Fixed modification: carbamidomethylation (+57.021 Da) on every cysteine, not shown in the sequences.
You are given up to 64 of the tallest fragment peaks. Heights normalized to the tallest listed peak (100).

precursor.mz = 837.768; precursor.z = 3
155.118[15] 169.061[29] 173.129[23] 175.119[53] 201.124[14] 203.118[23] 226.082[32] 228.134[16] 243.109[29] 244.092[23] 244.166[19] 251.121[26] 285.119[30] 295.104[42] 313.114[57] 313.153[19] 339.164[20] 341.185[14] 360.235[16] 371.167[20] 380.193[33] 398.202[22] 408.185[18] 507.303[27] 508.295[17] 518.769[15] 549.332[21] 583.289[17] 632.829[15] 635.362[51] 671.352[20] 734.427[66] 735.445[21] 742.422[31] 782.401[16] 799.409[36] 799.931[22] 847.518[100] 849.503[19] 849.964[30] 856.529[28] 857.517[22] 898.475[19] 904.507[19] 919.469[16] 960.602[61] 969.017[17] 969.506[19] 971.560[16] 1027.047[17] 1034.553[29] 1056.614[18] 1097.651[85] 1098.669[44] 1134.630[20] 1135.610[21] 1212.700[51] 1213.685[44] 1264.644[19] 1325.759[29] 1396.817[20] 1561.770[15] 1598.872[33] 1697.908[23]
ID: EGGSINQQVDSALDHLLVQFGKR
Estimated confidence: high
Formula: C108H175N33O36
From protein: Transaldolase (MMYC01_207653, A0A175VW03)
Organism: Madurella mycetomatis
Fragment annotation: 169.06 -> b2-H2O | 173.13 -> int(SI-CO) | 175.12 -> y1 | 201.12 -> int(SI) | 226.08 -> b3-H2O | 228.13 -> int(IN) | 243.11 -> int(NQ) | 244.09 -> b3 | 313.11 -> b4-H2O | 360.24 -> y3 | 371.17 -> int(NQQ) | 507.30 -> y4 | 549.33 -> y9++ | 635.36 -> y5 | 734.43 -> y6 | 742.42 -> y13++ | 799.93 -> y14++ | 847.52 -> y7 | 904.51 -> y16-H2O++ | 960.60 -> y8 | 969.02 -> y17-NH3++ | 1034.55 -> y18++ | 1097.65 -> y9 | 1134.63 -> y20++ | 1212.70 -> y10 | 1325.76 -> y11 | 1396.82 -> y12 | 1598.87 -> y14 | 1697.91 -> y15

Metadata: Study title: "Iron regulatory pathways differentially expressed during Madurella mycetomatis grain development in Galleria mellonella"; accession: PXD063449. The material is from Madurella mycetomatis. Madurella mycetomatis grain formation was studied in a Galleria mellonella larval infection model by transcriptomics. The sample: strain: MM55; material: mycelia; treatment: iron limitation; time: 7 days; medium: iron-deplete yeast nitrogen base with glucose and glutamine, pH 6.5; extract: SDS lysate, FASP tryptic digest. The digesting enzyme was trypsin. Acquisition: HCD on Q Exactive.